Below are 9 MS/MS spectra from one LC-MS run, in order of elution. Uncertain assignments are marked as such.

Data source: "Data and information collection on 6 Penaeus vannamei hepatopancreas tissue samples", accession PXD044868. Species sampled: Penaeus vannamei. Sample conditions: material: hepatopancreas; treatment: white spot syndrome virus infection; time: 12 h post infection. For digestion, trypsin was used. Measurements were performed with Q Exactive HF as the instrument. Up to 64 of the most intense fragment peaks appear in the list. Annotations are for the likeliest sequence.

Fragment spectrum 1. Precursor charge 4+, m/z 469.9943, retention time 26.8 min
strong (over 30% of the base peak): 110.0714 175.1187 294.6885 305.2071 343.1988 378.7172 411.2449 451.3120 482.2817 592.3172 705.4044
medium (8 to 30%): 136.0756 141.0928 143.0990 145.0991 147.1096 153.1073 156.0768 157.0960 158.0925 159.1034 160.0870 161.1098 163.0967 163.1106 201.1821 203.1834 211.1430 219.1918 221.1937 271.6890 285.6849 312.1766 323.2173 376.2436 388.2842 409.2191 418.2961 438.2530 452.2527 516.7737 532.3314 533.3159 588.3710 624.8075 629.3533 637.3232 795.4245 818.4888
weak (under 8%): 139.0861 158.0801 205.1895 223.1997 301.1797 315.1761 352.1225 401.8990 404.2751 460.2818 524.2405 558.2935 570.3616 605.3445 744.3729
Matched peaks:
  110.0714 immonium H
  175.1187 y1+
  343.1988 b3++
  411.2449 y3+
  482.2817 y4+
  378.7172 b4++
  285.6849 b2++
  312.1766 y2+
  624.8075 b8++
  516.7737 b6++
  629.3533 y5+
  452.2527 b5++
  158.0925 y1-NH3+
  570.3616 b2+
  558.2935 b7-H2O++
  744.3729 y6+
  315.1761 y5++
Best match: (itraq8)-KHDAFETDFAVHR
Estimated confidence: 95%
Other candidates: K(itraq8)HDAFETDFAVHR (5%)
Too few site-determining ions to place the modification firmly.
Error: -2.8 ppm | Source protein: Spectrin alpha chain (C7M84_018870, A0A3R7LUE4) | Residues whose order the peaks leave open: K1-H2

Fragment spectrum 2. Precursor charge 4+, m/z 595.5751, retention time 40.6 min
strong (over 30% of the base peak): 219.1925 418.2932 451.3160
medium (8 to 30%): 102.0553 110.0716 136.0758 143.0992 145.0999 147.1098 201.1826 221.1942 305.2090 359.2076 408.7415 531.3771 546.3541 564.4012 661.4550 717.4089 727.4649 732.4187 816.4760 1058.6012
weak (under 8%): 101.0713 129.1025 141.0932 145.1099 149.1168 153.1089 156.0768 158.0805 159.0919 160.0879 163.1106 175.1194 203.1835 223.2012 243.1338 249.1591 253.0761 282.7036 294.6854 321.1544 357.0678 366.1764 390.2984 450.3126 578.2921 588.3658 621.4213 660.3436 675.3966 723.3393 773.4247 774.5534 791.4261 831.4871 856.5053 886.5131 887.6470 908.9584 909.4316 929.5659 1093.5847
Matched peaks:
  451.3160 y1+
  418.2932 b1+
  564.4012 y2+
  110.0716 immonium H
  732.4187 b4+
  102.0553 immonium E
  546.3541 b2+
  101.0713 immonium Q
  621.4213 y3+
  390.2984 a1+
  908.9584 y14-NH3++
  1093.5847 b7+
  831.4871 b5+
  675.3966 b3+
  282.7036 y2++
Best match: (itraq8)-IQEGVFDVHNEAN(deam)GIK(itraq8)
Estimated confidence: 65%
Other candidates: (itraq8)-IQEGVFDVHN(deam)EANGIK(itraq8) (15%); (itraq8)-IQEGVFDVHNEANGIK(itraq8) via the M+1 peak (10%)
Source protein: Ras-related protein Rab-2A (C7M84_021806, A0A3R7LR38)

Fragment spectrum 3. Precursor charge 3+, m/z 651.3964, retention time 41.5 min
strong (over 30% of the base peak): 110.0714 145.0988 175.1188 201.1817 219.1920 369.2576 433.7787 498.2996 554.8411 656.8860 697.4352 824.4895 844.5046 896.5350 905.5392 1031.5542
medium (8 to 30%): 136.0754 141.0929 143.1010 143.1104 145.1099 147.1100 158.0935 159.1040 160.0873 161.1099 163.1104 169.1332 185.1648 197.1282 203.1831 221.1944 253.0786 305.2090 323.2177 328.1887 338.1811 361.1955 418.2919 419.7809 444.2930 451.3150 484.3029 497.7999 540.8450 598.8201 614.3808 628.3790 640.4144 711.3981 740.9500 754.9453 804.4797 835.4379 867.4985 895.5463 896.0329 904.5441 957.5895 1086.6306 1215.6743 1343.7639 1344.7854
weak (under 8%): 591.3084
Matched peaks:
  498.2996 b3++
  175.1188 y1+
  844.5046 y8+
  697.4352 y7+
  369.2576 b1++
  554.8411 b4++
  433.7787 b2++
  656.8860 b6++
  754.9453 b8++
  640.4144 y6+
  1215.6743 y11+
  957.5895 y9+
  1086.6306 y10+
  628.3790 b5++
  444.2930 y4+
  804.4797 b9++
  158.0935 y1-NH3+
Best match: (itraq8)-K(itraq8)EEIFGPVVAVR
Estimated confidence: 99%
Error: -2.2 ppm | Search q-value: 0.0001 | Source protein: Succinate-semialdehyde dehydrogenase (C7M84_004130, A0A423TLB5) | Residues whose order the peaks leave open: P7-V8, A10-V11

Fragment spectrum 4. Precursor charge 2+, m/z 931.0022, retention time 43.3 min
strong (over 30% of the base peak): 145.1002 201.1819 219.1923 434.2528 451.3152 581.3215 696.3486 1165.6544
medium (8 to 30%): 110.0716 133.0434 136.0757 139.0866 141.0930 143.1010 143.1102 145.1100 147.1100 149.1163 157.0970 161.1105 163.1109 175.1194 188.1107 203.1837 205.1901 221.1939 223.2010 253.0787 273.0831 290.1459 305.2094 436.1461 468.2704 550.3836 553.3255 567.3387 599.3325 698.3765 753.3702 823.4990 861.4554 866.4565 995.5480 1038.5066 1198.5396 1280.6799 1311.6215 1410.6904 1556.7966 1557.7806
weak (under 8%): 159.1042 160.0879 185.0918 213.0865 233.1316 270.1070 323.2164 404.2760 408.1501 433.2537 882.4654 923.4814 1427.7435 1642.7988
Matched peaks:
  696.3486 b3+
  451.3152 y1+
  434.2528 b1+
  581.3215 b2+
  1165.6544 y8+
  305.2094 intact tag
  1038.5066 b7+
  823.4990 y4+
  550.3836 y2+
  753.3702 b4+
  553.3255 a2+
  1311.6215 b9+
  866.4565 b5+
  1198.5396 b8+
  1280.6799 y9+
  995.5480 y6+
  1410.6904 b10+
  133.0434 immonium C(cam)
  1427.7435 y10+
  923.4814 b6+
Best match: (itraq8)-EFN(deam)GLGDC(cam)LVK(itraq8)
Estimated confidence: 99%
Error: -0.8 ppm | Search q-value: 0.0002 | Residues whose order the peaks leave open: none

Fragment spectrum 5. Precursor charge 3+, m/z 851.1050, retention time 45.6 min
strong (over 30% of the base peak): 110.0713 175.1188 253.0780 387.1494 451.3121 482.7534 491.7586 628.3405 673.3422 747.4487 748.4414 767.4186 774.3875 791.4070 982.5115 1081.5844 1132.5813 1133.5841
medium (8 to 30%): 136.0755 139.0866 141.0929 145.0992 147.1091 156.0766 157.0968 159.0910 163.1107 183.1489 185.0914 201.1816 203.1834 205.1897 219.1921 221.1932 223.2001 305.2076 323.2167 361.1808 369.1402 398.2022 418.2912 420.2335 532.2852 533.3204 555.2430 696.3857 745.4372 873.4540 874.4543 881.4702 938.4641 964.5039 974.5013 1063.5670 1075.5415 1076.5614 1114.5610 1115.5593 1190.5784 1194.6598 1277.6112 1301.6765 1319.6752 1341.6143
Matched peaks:
  628.3405 y6+
  175.1188 y1+
  774.3875 y7-NH3+
  791.4070 y7+
  136.0755 immonium Y
  420.2335 b1+
  533.3204 b2+
  1277.6112 y13-CH4SO+
  361.1808 y3+
  1341.6143 y13+
  1190.5784 y12-CH4SO+
Best match: (itraq8)-DLFANIVMSGGTTM(ox)YPGIADR via the M+2 peak
Estimated confidence: 30%
Other candidates: none of these (70%)

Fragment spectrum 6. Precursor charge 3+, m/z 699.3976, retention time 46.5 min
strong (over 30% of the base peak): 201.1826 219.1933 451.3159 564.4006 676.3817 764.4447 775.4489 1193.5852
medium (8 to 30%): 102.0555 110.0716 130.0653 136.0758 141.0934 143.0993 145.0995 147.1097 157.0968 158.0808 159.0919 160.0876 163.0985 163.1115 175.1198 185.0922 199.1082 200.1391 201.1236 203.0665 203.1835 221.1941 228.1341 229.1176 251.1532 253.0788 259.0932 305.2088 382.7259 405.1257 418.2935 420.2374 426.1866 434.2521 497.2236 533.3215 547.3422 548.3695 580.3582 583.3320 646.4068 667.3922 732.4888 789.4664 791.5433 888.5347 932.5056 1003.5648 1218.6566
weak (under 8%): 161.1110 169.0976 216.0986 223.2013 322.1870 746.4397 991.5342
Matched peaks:
  451.3159 y1+
  764.4447 y4+
  775.4489 b4+
  533.3215 b2+
  382.7259 y4++
  420.2374 b1+
  646.4068 b3+
  667.3922 y3+
  102.0555 immonium E
  580.3582 y2+
  1003.5648 b6+
  1218.6566 b8+
  888.5347 b5+
  746.4397 y4-H2O+
Best match: (itraq8)-DILELDTNLPSEK(itraq8) via the M+1 peak
Estimated confidence: 99%
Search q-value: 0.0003 | Source protein: Reticulon-like protein (C7M84_004847, A0A3R7M9D9) | Residues whose order the peaks leave open: T7-N8

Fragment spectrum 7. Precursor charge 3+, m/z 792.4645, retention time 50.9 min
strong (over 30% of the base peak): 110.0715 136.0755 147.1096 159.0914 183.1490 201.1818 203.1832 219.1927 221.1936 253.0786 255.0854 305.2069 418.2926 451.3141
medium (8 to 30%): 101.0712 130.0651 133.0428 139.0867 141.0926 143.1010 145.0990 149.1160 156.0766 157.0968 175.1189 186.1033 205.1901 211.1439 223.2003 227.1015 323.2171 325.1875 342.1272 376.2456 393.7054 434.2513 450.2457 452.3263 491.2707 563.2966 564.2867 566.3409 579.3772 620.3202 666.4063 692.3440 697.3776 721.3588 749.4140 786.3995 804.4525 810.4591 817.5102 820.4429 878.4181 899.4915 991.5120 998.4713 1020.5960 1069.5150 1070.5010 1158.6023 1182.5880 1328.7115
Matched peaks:
  451.3141 y1+
  418.2926 b1+
  817.5102 b5+
  666.4063 y4+
  579.3772 y3+
  101.0712 immonium Q
Best match: (itraq8)-ISLAQPEDLPINLSGAK(itraq8) via the M+1 peak
Estimated confidence: 45%
Other candidates: (itraq8)-LAC(cam)THALALALAHVARARR (15%); none of these (40%)
More than one sequence is compatible with the scan.

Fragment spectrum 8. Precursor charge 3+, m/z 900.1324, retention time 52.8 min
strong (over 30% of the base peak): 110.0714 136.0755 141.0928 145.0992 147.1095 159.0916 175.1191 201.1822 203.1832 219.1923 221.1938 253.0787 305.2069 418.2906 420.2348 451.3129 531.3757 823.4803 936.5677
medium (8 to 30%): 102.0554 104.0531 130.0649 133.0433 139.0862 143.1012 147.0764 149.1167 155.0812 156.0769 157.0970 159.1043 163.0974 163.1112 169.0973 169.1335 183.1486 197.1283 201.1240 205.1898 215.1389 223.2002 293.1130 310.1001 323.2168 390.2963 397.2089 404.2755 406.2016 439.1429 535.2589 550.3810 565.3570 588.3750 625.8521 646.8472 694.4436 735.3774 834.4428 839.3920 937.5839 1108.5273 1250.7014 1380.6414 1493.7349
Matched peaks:
  451.3129 y1+
  110.0714 immonium H
  305.2069 intact tag
  420.2348 b1+
  550.3810 y2+
  535.2589 b2+
  839.3920 b12++
  133.0433 immonium C(cam)
  735.3774 b4+
  1108.5273 b7+
  102.0554 immonium E
  834.4428 b5+
Best match: (itraq8)-DDSIVC(cam)NIGHFDIEIDVK(itraq8) via the M+1 peak
Estimated confidence: 50%
Other candidates: (itraq8)-DDSIVC(cam)N(deam)IGHFDIEIDVK(itraq8) (10%); none of these (40%)
Either deamidation, or the instrument picked a heavier isotope.

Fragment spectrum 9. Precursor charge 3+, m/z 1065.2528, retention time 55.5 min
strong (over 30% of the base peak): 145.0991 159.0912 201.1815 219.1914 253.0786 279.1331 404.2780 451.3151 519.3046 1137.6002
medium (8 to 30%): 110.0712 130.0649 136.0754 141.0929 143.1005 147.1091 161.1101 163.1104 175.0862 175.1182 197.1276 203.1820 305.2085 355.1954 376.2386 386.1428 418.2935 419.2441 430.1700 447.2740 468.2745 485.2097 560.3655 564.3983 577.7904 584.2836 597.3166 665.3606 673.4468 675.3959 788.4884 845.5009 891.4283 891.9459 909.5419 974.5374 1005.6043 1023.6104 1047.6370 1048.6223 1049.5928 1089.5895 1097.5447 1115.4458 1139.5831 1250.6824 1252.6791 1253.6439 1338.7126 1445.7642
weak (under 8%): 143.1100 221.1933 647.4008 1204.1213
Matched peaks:
  519.3046 b2+
  451.3151 y1+
  404.2780 b1+
  159.0912 immonium W
  305.2085 intact tag
  675.3959 b4+
  564.3983 y2+
  1089.5895 b7+
  647.4008 a4+
Best match: (itraq8)-VN(deam)GVLWDLDRPLEESC(cam)SLQLLK(itraq8)
Estimated confidence: 80%
Other candidates: none of these (20%)